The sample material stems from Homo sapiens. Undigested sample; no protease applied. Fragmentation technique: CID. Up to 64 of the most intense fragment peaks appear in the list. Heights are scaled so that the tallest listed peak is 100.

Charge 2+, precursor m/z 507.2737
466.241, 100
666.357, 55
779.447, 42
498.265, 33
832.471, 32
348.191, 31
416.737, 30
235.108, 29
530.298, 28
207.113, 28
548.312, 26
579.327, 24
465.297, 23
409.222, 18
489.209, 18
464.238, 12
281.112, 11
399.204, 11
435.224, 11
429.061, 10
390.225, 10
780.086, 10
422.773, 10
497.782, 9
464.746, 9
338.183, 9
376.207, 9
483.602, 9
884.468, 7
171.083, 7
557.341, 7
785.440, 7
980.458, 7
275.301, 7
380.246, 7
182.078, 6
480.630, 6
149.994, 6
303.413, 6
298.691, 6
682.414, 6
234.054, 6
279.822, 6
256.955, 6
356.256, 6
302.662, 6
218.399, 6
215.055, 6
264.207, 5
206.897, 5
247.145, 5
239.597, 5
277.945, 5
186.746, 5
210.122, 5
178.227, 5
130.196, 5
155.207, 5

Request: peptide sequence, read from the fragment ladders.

The precursor m/z of 507.2737 at charge 2+ translates to a neutral mass of 1012.533 Da.

y series read C-terminus first; origin at water plus a proton (19.018):
y1 182.078: +163.060 = Y
y2 338.183: +156.105 = R
y3 409.222: +71.039 = A
y4 466.241: +57.019 = G
y5 579.327: +113.086 = L/I
y6 666.357: +87.030 = S
y7 779.447: +113.090 = L/I
Going from the last y ion to the whole peptide (MH+): 234.09 = a gap that fits A + Y, or F + S, or H + P (order open)

b series, read from the N-terminus, starting from a proton (1.007):
b2 235.108: +234.101 = a gap that fits A + Y, or F + S, or H + P (order open)
b3 348.191: +113.083 = L/I
b4 435.224: +87.033 = S
b5 548.312: +113.088 = L/I
b? 832.471: +284.159 = a gap that fits Q + R (order open)
Subtracting water and the last b ion from MH+: 163.06 = Y

That gives <234.101>LSLGARY; these steps do not settle the rest. Mass does not tell L from I, so L stands for either.

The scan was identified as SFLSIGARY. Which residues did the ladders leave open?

SF accounts for the 234.101 gap (calc. 234.100).
Peptide mass: 1012.534 Da (calculated).

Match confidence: 99%
Fragment ions:
182.078	y1
207.113	a2
235.108	b2
338.183	y2
348.191	b3
390.225	y7^2
409.222	y3
416.737	b8^2
435.224	b4
466.241	y4
498.265	precursor-18^2
530.298	b5-18
548.312	b5
579.327	y5
666.357	y6
779.447	y7
832.471	b8